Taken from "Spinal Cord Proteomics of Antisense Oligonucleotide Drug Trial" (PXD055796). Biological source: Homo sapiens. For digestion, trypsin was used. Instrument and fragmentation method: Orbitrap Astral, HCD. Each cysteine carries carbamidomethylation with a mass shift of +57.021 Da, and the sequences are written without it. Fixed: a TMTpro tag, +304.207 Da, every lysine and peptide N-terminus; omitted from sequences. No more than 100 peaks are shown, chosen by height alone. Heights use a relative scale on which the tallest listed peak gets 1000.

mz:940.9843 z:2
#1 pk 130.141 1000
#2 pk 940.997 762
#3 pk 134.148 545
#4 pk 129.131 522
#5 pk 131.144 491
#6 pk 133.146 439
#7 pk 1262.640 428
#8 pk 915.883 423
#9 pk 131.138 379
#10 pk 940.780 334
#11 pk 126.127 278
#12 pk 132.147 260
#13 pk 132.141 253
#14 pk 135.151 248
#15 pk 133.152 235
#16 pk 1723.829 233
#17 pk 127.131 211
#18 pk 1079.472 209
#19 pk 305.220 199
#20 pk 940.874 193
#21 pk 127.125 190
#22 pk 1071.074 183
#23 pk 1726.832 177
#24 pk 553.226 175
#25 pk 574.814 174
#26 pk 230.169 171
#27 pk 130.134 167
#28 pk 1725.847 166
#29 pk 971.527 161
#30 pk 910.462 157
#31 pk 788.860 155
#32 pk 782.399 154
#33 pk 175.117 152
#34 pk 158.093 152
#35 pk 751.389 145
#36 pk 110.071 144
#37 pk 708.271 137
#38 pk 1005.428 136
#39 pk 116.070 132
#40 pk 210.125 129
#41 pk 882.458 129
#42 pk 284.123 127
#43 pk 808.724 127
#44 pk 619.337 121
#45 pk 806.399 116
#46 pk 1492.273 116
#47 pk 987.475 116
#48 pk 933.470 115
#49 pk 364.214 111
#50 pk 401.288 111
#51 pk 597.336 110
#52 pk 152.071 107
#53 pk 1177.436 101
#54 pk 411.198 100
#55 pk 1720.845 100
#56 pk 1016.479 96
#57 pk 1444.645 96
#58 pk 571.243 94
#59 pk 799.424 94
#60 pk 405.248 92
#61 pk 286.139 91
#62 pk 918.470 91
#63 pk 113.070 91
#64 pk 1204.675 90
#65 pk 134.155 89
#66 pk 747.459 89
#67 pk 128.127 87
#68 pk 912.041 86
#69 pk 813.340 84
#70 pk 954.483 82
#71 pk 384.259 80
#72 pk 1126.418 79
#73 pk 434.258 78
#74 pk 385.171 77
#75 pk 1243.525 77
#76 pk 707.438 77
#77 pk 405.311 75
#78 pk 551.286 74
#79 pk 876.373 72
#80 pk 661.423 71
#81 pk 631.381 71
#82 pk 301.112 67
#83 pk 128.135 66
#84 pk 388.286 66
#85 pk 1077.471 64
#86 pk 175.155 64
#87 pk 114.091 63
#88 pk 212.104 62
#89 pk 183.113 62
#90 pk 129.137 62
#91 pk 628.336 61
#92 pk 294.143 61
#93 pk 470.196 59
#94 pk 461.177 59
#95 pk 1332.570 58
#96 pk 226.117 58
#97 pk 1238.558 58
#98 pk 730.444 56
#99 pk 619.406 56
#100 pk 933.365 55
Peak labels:
| m/z | ion |
|---|---|
| 175.117 | y1 +R |
| 401.288 | y3 +IL |
| 971.527 | y8 |
| 1262.640 | y10 +YQ |
| 619.337 | b4 |
| 782.399 | b5 +Y |
| 910.462 | b6 +Q |
| 158.093 | y1-NH3 |
| 384.259 | y3-NH3 |
| 954.483 | y8-NH3 |
| 126.127 | reporter ion |
| 127.125 | reporter ion |
| 127.131 | reporter ion |
| 128.127 | reporter ion |
| 128.135 | reporter ion |
| 129.131 | reporter ion |
| 129.137 | reporter ion |
| 130.134 | reporter ion |
| 130.141 | reporter ion |
| 131.138 | reporter ion |
| 131.144 | reporter ion |
| 132.141 | reporter ion |
| 132.147 | reporter ion |
| 133.146 | reporter ion |
| 133.152 | reporter ion |
| 134.148 | reporter ion |
| 134.155 | reporter ion |
| 135.151 | reporter ion |
Possible sequences:
1. GAADYQPTEQDILR, probability 99%
Calculated mass: 1879.9600 Da; Share of listed intensity explained: 45%; Cleavages seen: 5 of 13; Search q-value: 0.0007; From protein: Guanine nucleotide-binding protein G(o) subunit alpha (GNAO1, P09471); Residues: 164-177; Neutral mass: 1879.954 Da; Cleavage: one end was not made by the enzyme